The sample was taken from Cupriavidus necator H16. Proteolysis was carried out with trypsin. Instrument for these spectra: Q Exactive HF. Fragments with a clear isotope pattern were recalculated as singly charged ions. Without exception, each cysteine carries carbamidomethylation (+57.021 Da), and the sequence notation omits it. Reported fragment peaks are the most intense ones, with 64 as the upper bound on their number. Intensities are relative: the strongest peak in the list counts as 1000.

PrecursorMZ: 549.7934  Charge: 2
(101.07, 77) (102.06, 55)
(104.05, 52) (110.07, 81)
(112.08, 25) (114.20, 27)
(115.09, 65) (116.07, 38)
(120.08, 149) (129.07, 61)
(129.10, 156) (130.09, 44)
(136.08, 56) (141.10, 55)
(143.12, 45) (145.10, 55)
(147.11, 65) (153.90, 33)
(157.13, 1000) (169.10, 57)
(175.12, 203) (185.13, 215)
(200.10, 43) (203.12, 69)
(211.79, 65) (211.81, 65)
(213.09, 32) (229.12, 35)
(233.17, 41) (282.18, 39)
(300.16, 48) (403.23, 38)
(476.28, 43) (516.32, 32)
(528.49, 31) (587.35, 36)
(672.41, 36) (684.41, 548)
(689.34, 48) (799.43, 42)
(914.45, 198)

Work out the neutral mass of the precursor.
1097.572 Da, the result of (m/z minus 1.00728) times 2.

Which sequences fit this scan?
- AIDDPALVER: almost certain

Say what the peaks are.
imm(E) = 102.06; PA-CO internal = 141.10; a2 = 157.13; PA internal = 169.10; y1 = 175.12; b2 = 185.13; DP internal = 213.09; ID internal = 229.12; PAL internal = 282.18; b3 = 300.16; y3 = 403.23; y4 = 516.32; y5 = 587.35; y6 = 684.41; y7 = 799.43; y8 = 914.45

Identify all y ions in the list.
y1, y3, y4, y5, y6, y7 and y8.

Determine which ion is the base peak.
Peak at m/z 157.13, assigned a2: the first 2 residues (AI), charge 1+, minus CO.